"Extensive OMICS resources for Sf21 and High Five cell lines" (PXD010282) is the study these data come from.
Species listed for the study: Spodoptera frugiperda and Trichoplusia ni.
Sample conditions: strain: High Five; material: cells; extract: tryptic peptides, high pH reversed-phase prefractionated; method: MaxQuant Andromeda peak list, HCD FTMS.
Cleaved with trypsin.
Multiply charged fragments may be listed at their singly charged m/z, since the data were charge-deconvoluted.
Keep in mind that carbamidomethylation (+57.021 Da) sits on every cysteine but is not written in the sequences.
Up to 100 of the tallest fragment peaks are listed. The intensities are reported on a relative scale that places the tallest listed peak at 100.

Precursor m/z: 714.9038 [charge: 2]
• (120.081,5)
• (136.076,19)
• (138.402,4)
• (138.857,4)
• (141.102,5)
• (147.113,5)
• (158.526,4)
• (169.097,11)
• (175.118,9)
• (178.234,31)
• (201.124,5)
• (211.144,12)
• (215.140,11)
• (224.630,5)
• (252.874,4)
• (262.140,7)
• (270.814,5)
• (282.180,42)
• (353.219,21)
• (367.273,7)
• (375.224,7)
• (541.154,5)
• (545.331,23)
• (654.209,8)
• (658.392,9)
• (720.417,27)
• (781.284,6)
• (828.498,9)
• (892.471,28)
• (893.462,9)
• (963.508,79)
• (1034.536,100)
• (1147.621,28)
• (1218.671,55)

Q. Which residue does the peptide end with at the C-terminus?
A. R, that is, arginine.

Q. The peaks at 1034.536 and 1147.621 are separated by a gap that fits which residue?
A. Between the peaks lies a gap of 113.085, matching leucine or isoleucine (L/I), for which the residue mass is 113.084.

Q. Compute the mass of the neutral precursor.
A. That works out to 1427.793 Da: (m/z − 1.00728) × 2.

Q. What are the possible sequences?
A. LPALAAGDWLVFR
Assignment confidence: 0.99
Close rivals: -

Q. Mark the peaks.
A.
m/z 120.08: Imm-F
m/z 141.10: internal PA-CO
m/z 169.10: internal PA
m/z 175.12: y1
m/z 211.14: b2
m/z 282.18: b3
m/z 353.22: internal PALA
m/z 720.42: y5
m/z 892.47: y7
m/z 963.51: y8
m/z 1034.54: y9
m/z 1147.62: y10
m/z 1218.67: y11